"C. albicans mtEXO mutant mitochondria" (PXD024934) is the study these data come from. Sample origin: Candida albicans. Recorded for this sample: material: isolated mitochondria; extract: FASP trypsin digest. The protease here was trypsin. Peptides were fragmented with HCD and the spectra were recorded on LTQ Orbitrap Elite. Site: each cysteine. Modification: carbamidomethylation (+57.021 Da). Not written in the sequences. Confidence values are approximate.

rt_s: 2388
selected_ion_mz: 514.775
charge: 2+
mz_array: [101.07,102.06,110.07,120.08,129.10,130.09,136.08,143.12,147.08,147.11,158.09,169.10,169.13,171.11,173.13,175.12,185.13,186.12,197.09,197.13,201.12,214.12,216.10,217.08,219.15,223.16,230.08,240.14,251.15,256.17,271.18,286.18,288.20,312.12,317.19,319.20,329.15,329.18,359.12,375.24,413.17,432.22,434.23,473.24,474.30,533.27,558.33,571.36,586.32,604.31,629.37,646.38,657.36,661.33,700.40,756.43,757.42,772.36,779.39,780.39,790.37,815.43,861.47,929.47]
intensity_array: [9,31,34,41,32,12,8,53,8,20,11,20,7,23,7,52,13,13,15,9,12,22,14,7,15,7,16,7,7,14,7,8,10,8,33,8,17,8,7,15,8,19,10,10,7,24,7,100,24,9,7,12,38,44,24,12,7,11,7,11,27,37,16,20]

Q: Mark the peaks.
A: 175.12: y1 +R, 288.20: y2 +I, 375.24: y3 +S, 474.30: y4 +V, 571.36: y5 +P, 286.18: y5^2, 700.40: y6 +E, 815.43: y7 +D, 929.47: y8 +N, 214.12: b2 +VN, 329.15: b3 +D, 158.09: y1-17, 271.18: y2-17, 197.09: b2-17, 312.12: b3-17, 186.12: a2, 359.12: int. NDE, 102.06: immonium E

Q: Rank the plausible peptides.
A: VNDEPVSIR
Reliability: confident, 99%

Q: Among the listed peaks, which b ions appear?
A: b2 and b3.

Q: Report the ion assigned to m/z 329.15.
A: What appears at m/z 329.15 is b3, namely the first 3 residues (VND), charge 1+.

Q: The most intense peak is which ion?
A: m/z 571.36 represents y5, namely the last 5 residues (PVSIR), charge 1+.